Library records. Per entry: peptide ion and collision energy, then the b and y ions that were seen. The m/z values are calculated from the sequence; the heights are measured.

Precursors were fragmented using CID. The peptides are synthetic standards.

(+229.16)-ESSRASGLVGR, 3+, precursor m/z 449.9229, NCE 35
495.278;100% <y10^2+>,
587.325;87% <b10^2+>,
509.280;75% <b8^2+>,
558.814;73% <b9^2+>,
588.346;56% <y6>,
345.193;55% <b4^2+>,
331.209;47% <y3>,
501.314;45% <y5>,
659.383;41% <y7>,
359.213;25% <b1>,
175.119;18% <y1>,
533.277;16% <b3>,
424.227;13% <b6^2+>,
232.140;12% <y2>,
380.711;9% <b5^2+>,
408.246;5% <y8^2+>,
1017.553;5% <b8>,
330.195;4% <y7^2+>,
452.738;4% <b7^2+>,
166.108;2% <y3^2+>,
222.650;2% <y4^2+>,
294.677;1% <y6^2+>

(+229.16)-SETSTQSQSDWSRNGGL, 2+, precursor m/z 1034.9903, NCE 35
1280.580;100% <b10>,
789.400;83% <y7>,
855.400;33% <b13^2+>,
863.431;26% <b6>,
904.427;24% <y8>,
950.463;19% <b7>,
969.443;19% <b16^2+>,
991.459;14% <y9>,
1078.521;14% <b8>,
446.245;12% <b2>,
912.422;12% <b14^2+>,
940.932;12% <b15^2+>,
735.372;10% <b5>,
1466.660;10% <b11>,
634.325;7% <b4>,
1206.550;7% <y11>,
547.292;5% <b3>,
603.779;5% <y11^2+>,
876.893;5% <y16^2+>,
1165.553;5% <b9>,
1522.688;5% <y14>,
1553.692;5% <b12>,
1623.736;5% <y15>,
317.202;2% <b1>,
603.321;2% <y6>,
1334.608;2% <y12>

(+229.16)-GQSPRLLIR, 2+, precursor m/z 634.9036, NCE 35
1094.688;100% <b8>,
599.335;57% <b4>,
547.848;36% <b8^2+>,
502.282;21% <b3>,
755.436;19% <b5>,
514.371;18% <y4>,
767.525;16% <y6>,
491.811;15% <y8^2+>,
415.250;12% <b2>,
981.604;12% <b7>,
982.616;10% <y8>,
854.557;9% <y7>,
378.222;8% <b5^2+>,
287.192;7% <b1>,
401.287;6% <y3>,
868.520;6% <b6>,
288.203;5% <y2>,
434.764;5% <b6^2+>,
384.266;4% <y6^2+>,
427.782;3% <y7^2+>,
670.472;1% <y5>

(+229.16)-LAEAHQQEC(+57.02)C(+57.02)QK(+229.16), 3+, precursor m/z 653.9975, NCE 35
440.248;100% <b6^2+>,
504.334;91% <y2>,
751.430;88% <b5>,
568.799;84% <b8^2+>,
543.334;81% <b3>,
376.276;75% <y1>,
614.371;72% <b4>,
824.396;62% <y4>,
709.329;56% <y9^2+>,
953.438;53% <y5>,
664.365;47% <y3>,
1081.497;28% <y6>,
728.829;25% <b10^2+>,
879.489;25% <b6>,
605.281;16% <y7^2+>,
343.254;12% <b1>,
412.701;12% <y4^2+>,
673.811;12% <y8^2+>,
792.858;12% <b11^2+>,
414.291;9% <b2>,
477.223;6% <y5^2+>,
541.252;6% <y6^2+>,
809.369;6% <y11^2+>,
1209.555;6% <y7>,
332.686;3% <y3^2+>,
773.851;3% <y10^2+>,
1007.547;3% <b7>,
1136.590;3% <b8>